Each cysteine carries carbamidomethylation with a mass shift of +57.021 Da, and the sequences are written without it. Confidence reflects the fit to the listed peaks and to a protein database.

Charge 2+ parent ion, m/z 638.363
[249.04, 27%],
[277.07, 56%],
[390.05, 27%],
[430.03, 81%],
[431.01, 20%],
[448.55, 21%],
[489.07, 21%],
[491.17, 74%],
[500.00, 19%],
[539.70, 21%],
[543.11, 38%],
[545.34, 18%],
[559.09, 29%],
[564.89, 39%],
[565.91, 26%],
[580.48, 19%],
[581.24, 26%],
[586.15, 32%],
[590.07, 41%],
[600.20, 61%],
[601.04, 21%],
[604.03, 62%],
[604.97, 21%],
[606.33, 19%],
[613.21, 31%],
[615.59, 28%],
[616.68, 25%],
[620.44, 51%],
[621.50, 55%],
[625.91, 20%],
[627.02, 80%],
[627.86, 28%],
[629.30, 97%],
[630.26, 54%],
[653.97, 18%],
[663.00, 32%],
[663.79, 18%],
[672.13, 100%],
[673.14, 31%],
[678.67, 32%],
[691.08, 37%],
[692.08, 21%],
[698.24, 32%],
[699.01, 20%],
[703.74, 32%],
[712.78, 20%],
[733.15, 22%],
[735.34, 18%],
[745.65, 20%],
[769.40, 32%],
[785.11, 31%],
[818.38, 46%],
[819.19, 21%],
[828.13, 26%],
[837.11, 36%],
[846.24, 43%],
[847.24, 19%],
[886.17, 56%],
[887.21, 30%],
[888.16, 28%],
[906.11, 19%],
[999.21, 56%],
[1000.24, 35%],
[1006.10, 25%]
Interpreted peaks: 430.03 y4, 543.11 y5, 672.13 y6, 785.11 y7, 886.17 y8, 999.21 y9, 500.00 y9^2+, 277.07 b2, 390.05 b3, 491.17 b4, 604.03 b5, 733.15 b6, 846.24 b7, 249.04 a2, 629.30 precursor-H2O^2+, 431.01 y4 isotope, 604.97 b5 isotope, 673.14 y6 isotope, 847.24 b7 isotope, 887.21 y8 isotope, 1000.24 y9 isotope
First choice: IYLTIELPDAK
Confidence in the match: 0.50
Also possible: IYITIELPDAK, probability 0.50
Mass alone cannot separate the I and L versions.

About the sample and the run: Digestion was done with trypsin. MS2 fragmentation method: CID. Fragments were measured at unit resolution, so match them within 0.5 m/z.